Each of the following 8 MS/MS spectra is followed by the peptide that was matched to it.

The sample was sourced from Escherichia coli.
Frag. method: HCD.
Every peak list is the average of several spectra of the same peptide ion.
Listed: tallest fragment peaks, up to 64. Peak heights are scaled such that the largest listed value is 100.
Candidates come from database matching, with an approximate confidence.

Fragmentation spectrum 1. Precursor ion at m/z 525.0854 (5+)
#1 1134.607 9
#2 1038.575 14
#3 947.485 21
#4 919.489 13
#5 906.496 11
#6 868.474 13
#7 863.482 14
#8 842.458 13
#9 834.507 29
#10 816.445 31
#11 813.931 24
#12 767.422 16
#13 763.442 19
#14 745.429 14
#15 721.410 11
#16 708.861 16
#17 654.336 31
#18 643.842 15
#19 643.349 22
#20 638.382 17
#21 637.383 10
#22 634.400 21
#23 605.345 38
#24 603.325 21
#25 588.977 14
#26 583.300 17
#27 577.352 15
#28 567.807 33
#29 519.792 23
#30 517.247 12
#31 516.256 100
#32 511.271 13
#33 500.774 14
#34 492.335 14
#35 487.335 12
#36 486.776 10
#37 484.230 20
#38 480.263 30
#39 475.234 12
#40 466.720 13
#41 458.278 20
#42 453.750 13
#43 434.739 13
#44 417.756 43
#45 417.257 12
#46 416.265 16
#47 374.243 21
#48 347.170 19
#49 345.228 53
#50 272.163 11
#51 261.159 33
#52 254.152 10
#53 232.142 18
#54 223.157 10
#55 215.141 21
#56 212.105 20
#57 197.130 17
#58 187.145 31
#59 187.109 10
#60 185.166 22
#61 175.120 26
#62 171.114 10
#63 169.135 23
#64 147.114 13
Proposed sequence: DVLREHIHIDGMPLHIIDTAGLR
How sure: good, 90%
Formula: C115H189N35O33S
Monoisotopic mass: 2620.3908 Da
Species: Escherichia coli
What each peak is: {"345.228": "y3+", "816.445": "b22+++", "175.120": "y1+", "813.931": "b14++", "708.861": "b12++", "416.265": "y4+", "745.429": "y7+", "500.774": "b8++", "863.482": "b7+", "187.109": "a2+"}

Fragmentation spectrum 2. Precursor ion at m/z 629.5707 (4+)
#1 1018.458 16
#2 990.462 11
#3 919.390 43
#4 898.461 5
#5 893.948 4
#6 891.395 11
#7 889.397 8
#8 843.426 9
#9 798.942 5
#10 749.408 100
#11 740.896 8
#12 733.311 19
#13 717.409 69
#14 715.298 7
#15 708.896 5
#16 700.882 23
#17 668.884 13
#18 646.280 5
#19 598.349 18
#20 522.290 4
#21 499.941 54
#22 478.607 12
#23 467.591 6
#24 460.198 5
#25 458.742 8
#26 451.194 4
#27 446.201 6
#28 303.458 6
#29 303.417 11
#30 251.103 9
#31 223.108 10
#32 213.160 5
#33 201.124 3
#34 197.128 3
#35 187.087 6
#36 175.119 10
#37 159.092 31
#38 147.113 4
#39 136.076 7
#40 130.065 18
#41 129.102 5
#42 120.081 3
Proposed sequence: DTRGDTSWVPPEM[+15.9949]IERIEVLR
How sure: good, 90%
Formula: C108H175N31O36S
Monoisotopic mass: 2514.2537 Da
Species: Escherichia coli
What each peak is: {"749.408": "y12++", "717.409": "y12-CH4SO++", "499.941": "y12+++", "919.390": "b8+", "159.092": "immonium W", "700.882": "y11++", "733.311": "b7+", "1018.458": "b9+", "668.884": "y11-CH4SO++", "990.462": "a9+", "891.395": "a8+", "175.119": "y1+", "740.896": "y12-NH3++", "715.298": "b7-H2O+", "467.591": "y11+++", "646.280": "b6+", "213.160": "VL internal", "798.942": "y13++", "460.198": "b8++", "451.194": "b8-H2O++", "197.128": "VP internal"}

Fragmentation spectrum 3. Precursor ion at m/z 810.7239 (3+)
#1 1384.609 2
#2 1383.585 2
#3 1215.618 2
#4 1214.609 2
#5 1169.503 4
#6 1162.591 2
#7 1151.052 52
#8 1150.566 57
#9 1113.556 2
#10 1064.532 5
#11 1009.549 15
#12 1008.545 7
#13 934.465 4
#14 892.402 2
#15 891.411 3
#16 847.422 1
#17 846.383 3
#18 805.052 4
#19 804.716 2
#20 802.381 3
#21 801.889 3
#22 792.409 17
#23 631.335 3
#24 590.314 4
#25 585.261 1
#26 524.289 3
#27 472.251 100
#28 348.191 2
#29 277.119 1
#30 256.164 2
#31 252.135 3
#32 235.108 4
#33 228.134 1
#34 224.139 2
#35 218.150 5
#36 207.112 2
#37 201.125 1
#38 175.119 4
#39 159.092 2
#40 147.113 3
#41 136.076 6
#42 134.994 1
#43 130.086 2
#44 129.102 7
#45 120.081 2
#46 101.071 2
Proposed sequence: ENRFTGWYDVDLSEKGVSEAK
How sure: firm, 99%
Formula: C107H160N28O37
Monoisotopic mass: 2429.1499 Da
Species: Escherichia coli
What each peak is: {"1151.052": "y20++", "129.102": "y1-H2O+", "136.076": "immonium Y", "218.150": "y2+", "590.314": "y6+", "805.052": "parent-NH3+++", "1169.503": "b9+", "147.113": "y1+", "524.289": "y10++", "891.411": "b7+", "631.335": "y12++", "130.086": "y1-NH3+", "1162.591": "y11+", "1383.585": "b11+", "120.081": "immonium F", "804.716": "parent-H2O+++", "892.402": "b7+ isotope", "159.092": "immonium W", "1384.609": "b11+ isotope", "585.261": "b9++", "201.125": "y2-NH3+"}

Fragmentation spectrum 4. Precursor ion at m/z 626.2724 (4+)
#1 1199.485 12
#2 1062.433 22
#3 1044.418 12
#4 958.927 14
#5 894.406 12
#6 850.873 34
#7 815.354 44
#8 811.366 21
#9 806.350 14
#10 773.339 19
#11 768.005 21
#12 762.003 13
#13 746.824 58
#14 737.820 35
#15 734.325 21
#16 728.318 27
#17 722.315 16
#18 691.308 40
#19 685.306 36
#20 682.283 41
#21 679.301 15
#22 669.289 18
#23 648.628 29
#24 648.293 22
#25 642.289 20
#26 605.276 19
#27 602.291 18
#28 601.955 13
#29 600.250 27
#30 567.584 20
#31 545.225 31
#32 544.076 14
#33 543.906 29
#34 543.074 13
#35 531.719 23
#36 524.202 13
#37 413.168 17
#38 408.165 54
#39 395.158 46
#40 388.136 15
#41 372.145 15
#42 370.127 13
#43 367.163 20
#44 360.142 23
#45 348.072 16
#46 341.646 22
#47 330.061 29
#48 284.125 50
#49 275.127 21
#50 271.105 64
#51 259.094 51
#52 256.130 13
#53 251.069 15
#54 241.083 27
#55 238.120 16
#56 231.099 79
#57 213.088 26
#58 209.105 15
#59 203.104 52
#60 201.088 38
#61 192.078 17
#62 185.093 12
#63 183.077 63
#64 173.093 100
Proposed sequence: EATEEELAHGHVHGAHDHHHDH
How sure: firm, 99%
Formula: C104H144N38O36
Monoisotopic mass: 2501.0605 Da
Species: Escherichia coli
What each peak is: {"173.093": "a2+", "231.099": "TE internal", "271.105": "y2+", "183.077": "b2-H2O+", "746.824": "y13++", "408.165": "y3+", "203.104": "TE-CO internal", "259.094": "EE internal", "284.125": "b3-H2O+", "815.354": "y14++", "682.283": "y5+", "691.308": "y18+++", "201.088": "b2+", "737.820": "y13-H2O++", "850.873": "y15++", "545.225": "y4+", "543.906": "y14+++", "648.628": "y17+++ isotope", "241.083": "EE-H2O internal", "600.250": "y10++", "213.088": "TE-H2O internal", "531.719": "y9++", "360.142": "TEE internal", "648.293": "y17+++", "341.646": "y5++", "1062.433": "y9+", "275.127": "HH internal", "768.005": "y20+++", "734.325": "y19+++", "567.584": "y15+++", "605.276": "y16+++", "413.168": "b4-H2O+", "388.136": "EEE internal", "209.105": "AH internal", "806.350": "y14-H2O++", "370.127": "EEE-H2O internal", "1199.485": "y10+", "1044.418": "y9-H2O+"}

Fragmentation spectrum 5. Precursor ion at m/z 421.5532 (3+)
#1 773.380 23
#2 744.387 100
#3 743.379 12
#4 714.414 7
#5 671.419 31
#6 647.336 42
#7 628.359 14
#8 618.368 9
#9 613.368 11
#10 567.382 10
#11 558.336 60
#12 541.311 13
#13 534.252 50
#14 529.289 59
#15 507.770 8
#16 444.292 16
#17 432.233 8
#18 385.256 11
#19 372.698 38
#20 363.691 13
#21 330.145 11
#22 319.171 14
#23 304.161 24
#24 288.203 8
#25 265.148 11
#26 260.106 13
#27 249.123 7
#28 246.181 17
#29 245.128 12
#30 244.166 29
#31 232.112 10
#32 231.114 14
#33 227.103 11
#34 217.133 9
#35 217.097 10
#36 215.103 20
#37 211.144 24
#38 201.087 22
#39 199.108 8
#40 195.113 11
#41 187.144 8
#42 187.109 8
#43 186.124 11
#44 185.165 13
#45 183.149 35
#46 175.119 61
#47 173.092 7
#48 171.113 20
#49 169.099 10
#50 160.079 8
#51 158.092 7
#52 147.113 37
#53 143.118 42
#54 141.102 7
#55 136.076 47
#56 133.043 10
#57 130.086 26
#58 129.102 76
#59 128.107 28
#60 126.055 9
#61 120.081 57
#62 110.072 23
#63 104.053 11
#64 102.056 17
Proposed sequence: EFAEPAC[+57.0215]VIVK
How sure: good, 90%
Formula: C57H91N13O17S
Monoisotopic mass: 1261.6377 Da
Species: Escherichia coli
What each peak is: {"129.102": "y1-H2O+", "120.081": "immonium F", "147.113": "y1+", "130.086": "y1-NH3+", "246.181": "y2+", "102.056": "a1+", "330.145": "b3-H2O+", "133.043": "immonium C(cam)", "618.368": "y5+", "249.123": "a2+"}

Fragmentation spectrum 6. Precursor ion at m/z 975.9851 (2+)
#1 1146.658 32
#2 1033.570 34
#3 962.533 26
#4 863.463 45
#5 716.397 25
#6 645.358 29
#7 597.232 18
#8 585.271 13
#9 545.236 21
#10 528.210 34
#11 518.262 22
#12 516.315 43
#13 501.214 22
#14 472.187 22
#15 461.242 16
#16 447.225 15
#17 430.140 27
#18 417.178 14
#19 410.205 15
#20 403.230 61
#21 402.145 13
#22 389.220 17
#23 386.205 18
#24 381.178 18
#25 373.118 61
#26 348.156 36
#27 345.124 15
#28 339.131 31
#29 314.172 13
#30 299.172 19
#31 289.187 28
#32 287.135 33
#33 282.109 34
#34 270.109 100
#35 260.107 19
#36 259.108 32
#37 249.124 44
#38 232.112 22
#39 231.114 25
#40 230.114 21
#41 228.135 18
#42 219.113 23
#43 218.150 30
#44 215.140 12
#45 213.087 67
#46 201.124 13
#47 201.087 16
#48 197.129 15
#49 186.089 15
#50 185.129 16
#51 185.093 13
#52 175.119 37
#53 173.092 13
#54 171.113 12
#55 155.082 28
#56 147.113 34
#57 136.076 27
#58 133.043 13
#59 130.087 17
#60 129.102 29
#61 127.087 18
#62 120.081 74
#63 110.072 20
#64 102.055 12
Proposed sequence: EFGPDC[+57.0215]VLAVFAELNAAK
How sure: firm, 99%
Formula: C88H135N21O27S
Monoisotopic mass: 1949.9557 Da
Species: Escherichia coli
What each peak is: {"270.109": "GPD internal", "120.081": "immonium F", "373.118": "PDC[+57.0215] internal", "403.230": "y4+", "863.463": "y8+", "249.124": "a2+", "516.315": "y5+", "348.156": "FAE internal", "1033.570": "y10+", "528.210": "b5-H2O+", "147.113": "y1+", "1146.658": "y11+", "259.108": "b2-H2O+", "218.150": "y2+", "129.102": "y1-H2O+", "645.358": "y6+", "289.187": "y3+", "430.140": "GPDC[+57.0215] internal", "962.533": "y9+", "716.397": "y7+", "472.187": "PDC[+57.0215]V internal", "299.172": "LNA internal", "386.205": "y4-NH3+", "389.220": "AVFA internal", "130.087": "y1-NH3+", "461.242": "FAEL internal", "447.225": "VFAE internal", "417.178": "FGPD internal", "201.124": "y2-NH3+", "585.271": "PDC[+57.0215]VL internal", "133.043": "immonium C(cam)", "314.172": "AEL internal", "102.055": "a1+"}

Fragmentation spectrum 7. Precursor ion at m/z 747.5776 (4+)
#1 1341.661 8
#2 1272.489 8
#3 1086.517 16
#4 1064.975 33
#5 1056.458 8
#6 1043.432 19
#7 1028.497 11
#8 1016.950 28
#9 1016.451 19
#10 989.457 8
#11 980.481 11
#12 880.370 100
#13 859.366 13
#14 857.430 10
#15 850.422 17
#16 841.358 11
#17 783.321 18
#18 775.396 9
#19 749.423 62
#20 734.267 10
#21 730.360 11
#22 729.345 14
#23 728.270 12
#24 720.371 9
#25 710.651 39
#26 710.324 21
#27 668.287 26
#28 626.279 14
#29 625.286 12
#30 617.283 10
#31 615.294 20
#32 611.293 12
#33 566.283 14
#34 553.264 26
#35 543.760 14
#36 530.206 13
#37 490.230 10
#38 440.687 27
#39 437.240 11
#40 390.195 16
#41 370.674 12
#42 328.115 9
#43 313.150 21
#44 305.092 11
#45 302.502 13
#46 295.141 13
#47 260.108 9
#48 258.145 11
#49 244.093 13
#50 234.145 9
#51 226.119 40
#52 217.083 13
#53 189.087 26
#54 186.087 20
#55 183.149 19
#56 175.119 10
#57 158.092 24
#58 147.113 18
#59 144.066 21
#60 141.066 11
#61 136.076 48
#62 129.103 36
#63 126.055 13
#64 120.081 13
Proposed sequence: DTPQSC[+57.0215]GLPPIEEYKNDYPDDYNEK
How sure: good, 90%
Formula: C129H187N31O49S
Monoisotopic mass: 2986.2815 Da
Species: Escherichia coli
What each peak is: {"880.370": "y7+", "136.076": "immonium Y", "226.119": "PQ internal", "710.651": "y17+++ isotope", "129.103": "y1-H2O+", "1064.975": "y17++", "1016.950": "y16++ isotope", "440.687": "y7++", "189.087": "a2+", "668.287": "y5+", "553.264": "y4+", "313.150": "PQS internal", "710.324": "y17+++", "1043.432": "y8+", "1016.451": "y16++", "147.113": "y1+", "783.321": "y6+", "390.195": "y3+", "566.283": "PPIEE internal", "729.345": "PPIEEY internal", "217.083": "b2+", "295.141": "PQS-H2O internal", "859.366": "b8+", "530.206": "PQSC[+57.0215]G internal", "244.093": "NE internal", "728.270": "b7-H2O+", "841.358": "b8-H2O+", "258.145": "y2-H2O+", "437.240": "PPIE internal", "305.092": "SC[+57.0215]G internal", "730.360": "PPIEEY internal isotope", "734.267": "PDDYNE internal", "328.115": "PDD internal", "1272.489": "y10+", "1056.458": "y17-NH3++"}

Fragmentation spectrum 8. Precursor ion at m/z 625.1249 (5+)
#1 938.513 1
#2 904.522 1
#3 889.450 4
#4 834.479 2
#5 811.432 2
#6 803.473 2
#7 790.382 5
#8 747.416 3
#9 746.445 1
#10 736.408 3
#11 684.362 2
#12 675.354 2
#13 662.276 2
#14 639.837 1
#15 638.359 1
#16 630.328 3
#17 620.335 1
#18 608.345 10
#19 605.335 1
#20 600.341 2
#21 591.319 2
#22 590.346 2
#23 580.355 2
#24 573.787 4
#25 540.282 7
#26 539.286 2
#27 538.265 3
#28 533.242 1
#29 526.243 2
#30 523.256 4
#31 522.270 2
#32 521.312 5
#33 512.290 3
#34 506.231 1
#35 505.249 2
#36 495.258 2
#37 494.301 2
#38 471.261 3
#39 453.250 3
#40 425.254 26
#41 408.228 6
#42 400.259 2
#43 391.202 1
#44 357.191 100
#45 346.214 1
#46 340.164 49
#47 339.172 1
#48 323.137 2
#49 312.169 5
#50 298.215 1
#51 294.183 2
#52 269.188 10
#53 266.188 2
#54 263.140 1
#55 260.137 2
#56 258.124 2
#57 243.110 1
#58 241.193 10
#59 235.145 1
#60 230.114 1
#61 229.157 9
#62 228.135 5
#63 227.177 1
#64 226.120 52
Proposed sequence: ELTKTWETIHGAPVGELLAWVKEDENR
How sure: good, 90%
Formula: C140H217N37O44
Monoisotopic mass: 3120.5880 Da
Species: Escherichia coli
What each peak is: {"228.135": "b4-NH3++", "790.382": "y6+", "573.787": "y9++", "889.450": "y7+", "630.328": "y10++", "538.265": "y8++", "662.276": "y5+", "684.362": "b12++", "495.258": "b8++", "258.124": "y4-H2O++", "323.137": "y5-NH3++", "675.354": "b12-H2O++", "620.335": "b10++", "639.837": "b11-H2O++", "533.242": "y4+"}